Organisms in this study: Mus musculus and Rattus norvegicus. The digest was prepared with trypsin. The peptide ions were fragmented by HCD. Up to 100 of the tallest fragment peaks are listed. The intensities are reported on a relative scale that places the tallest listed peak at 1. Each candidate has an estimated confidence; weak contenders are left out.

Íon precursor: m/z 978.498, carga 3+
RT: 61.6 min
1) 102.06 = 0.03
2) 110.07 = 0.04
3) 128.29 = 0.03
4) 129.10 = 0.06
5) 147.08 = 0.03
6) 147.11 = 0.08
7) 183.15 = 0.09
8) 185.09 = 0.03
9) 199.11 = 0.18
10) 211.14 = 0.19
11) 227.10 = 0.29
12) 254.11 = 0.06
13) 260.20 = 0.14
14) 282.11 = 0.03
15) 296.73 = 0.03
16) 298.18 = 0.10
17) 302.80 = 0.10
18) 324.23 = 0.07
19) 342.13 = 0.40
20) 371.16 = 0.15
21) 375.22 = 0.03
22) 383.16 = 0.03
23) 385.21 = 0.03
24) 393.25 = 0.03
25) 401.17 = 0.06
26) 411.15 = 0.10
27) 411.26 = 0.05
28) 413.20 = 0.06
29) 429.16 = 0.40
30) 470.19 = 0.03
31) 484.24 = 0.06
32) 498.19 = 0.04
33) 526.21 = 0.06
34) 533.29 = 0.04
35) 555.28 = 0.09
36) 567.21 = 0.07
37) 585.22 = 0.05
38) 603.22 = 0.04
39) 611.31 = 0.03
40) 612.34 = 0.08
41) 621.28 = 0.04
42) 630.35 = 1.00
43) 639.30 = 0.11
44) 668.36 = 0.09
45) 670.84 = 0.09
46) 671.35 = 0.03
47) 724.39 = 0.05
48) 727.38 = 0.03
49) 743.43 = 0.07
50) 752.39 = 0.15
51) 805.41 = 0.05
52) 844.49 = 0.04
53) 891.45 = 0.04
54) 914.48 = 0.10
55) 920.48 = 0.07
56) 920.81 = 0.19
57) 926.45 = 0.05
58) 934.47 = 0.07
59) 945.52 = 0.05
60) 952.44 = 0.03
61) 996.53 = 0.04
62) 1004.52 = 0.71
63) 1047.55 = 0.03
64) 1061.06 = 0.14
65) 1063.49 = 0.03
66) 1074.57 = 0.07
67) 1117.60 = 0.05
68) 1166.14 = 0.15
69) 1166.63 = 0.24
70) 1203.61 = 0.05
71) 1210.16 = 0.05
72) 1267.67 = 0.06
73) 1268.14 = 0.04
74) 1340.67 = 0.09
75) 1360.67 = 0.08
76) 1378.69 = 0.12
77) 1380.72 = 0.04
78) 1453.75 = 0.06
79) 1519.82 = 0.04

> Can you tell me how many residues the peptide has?
27 residues long.

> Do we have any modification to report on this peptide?
None to report.

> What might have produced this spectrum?
SSPEDSPIIPETQVLHEETTIPGTDLK
Probability: 0.99

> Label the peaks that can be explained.
m/z 147.11: y1 +K
m/z 260.20: y2 +L
m/z 375.22: y3 +D
m/z 533.29: y5 +GT
m/z 630.35: y6 +P
m/z 743.43: y7 +I
m/z 844.49: y8 +T
m/z 945.52: y9 +T
m/z 1074.57: y10 +E
m/z 1203.61: y11 +E
m/z 1340.67: y12 +H
m/z 670.84: y12(2+)
m/z 1453.75: y13 +L
m/z 727.38: y13(2+)
m/z 891.45: y16(2+) +TQV
m/z 1004.52: y18(2+) +PE
m/z 1061.06: y19(2+) +I
m/z 1117.60: y20(2+) +I
m/z 1166.14: y21(2+) +P
m/z 920.48: y25(3+)
m/z 401.17: b4
m/z 603.22: b6 +DS
m/z 926.45: b9 +PII
m/z 129.10: y1-18
m/z 612.34: y6-18
m/z 254.11: b3-18
m/z 383.16: b4-18
m/z 498.19: b5-18
m/z 585.22: b6-18
m/z 147.08: a2
m/z 183.15: int. PI-28
m/z 185.09: int. SP
m/z 199.11: int. PE-28
m/z 211.14: int. PI
m/z 227.10: int. PE
m/z 298.18: int. SPI
m/z 324.23: int. PII
m/z 342.13: int. PED
m/z 371.16: int. PGTD
m/z 411.26: int. SPII
m/z 413.20: int. DSPI
m/z 429.16: int. SPED
m/z 484.24: int. PGTDL
m/z 526.21: int. PEDSP
m/z 555.28: int. PETQV
m/z 639.30: int. PEDSPI
m/z 668.36: int. PETQVL
m/z 102.06: immonium E
m/z 110.07: immonium H
m/z 920.81: y25(3+) M+1